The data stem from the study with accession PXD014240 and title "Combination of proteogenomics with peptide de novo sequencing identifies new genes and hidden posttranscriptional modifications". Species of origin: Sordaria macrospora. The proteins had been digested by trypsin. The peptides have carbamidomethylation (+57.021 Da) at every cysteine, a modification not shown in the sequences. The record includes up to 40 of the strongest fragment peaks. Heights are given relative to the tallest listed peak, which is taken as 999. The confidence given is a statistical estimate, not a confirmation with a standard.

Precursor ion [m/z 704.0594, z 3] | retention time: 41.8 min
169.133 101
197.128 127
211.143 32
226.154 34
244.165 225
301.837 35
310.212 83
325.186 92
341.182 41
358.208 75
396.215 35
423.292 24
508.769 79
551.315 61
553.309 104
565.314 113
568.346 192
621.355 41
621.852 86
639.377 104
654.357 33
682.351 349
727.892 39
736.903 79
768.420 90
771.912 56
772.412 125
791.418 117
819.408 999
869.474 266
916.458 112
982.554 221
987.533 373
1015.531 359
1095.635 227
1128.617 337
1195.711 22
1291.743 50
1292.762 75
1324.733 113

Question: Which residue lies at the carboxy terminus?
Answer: Lysine [K].

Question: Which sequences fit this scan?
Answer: RVAPEEHPVLLTEAPINPK
P(correct): 0.99

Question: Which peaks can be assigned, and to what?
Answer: {"244.17": "y2", "358.21": "y3", "568.35": "y5", "639.38": "y6", "768.42": "y7", "869.47": "y8", "982.55": "y9", "1095.64": "y10", "1291.74": "y12", "553.31": "b5", "682.35": "b6", "819.41": "b7", "916.46": "b8", "1015.53": "b9", "1128.62": "b10", "621.36": "b11^2", "771.91": "b14^2", "226.15": "y2-H2O", "341.18": "y3-NH3", "551.32": "y5-NH3", "1324.73": "b12-H2O", "727.89": "b13-NH3^2", "654.36": "a6", "791.42": "a7", "987.53": "a9", "169.13": "int PV-CO", "197.13": "int PV", "211.14": "int PI", "310.21": "int PVL", "325.19": "int PIN"}

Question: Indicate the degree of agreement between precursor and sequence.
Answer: Calculation gives m/z 704.0600, hence an error of -0.9 ppm.